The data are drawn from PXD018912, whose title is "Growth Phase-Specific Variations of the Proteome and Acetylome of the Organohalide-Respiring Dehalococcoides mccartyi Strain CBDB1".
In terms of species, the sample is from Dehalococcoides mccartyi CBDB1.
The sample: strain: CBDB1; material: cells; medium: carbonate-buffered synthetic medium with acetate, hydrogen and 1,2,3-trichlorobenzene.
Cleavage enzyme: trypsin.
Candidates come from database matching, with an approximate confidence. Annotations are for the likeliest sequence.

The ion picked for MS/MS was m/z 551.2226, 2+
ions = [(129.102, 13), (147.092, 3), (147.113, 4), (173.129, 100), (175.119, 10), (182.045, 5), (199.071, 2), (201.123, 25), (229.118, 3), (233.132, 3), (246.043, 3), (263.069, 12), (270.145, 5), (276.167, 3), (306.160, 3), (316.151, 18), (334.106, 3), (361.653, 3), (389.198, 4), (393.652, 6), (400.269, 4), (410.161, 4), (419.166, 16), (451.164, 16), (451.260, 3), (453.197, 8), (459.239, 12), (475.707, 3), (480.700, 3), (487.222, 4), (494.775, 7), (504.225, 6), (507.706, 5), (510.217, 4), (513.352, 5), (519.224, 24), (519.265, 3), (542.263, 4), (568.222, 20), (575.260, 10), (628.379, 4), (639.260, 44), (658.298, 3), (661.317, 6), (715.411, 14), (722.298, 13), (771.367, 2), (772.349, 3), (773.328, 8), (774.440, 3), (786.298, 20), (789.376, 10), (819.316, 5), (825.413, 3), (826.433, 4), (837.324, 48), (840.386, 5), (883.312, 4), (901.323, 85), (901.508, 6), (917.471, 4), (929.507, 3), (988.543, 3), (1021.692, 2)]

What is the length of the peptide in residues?
9 residues.

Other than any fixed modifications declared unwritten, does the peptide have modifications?
Yes, as follows: oxidation on M4 and oxidation on M7.

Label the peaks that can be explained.
a2 173.129, y1 175.119, b2 201.123, int(LD) 229.118, int(DM(+15.99)) 263.069, y2 306.160, b3 316.151, int(DM(+15.99)A) 334.106, y6-CH4SO++ 361.653, y3-CH4SO 389.198, y6++ 393.652, y7-CH4SO++ 419.166, y7++ 451.164, y3 453.197, y8-CH4SO++ 475.707, y4-CH4SO 504.225, y8++ 507.706, parent-CH4SO++ 519.224, y4 568.222, y5-CH4SO 575.260, y5 639.260, y6-CH4SO 722.298, y6 786.298, y7-CH4SO 837.324, y7-H2O 883.312, y7 901.323

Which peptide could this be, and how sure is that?
SLDM(+15.99)ADM(+15.99)MR, high / SLDM(+15.99)ADMM(+15.99)R, very low

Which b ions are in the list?
b2 and b3.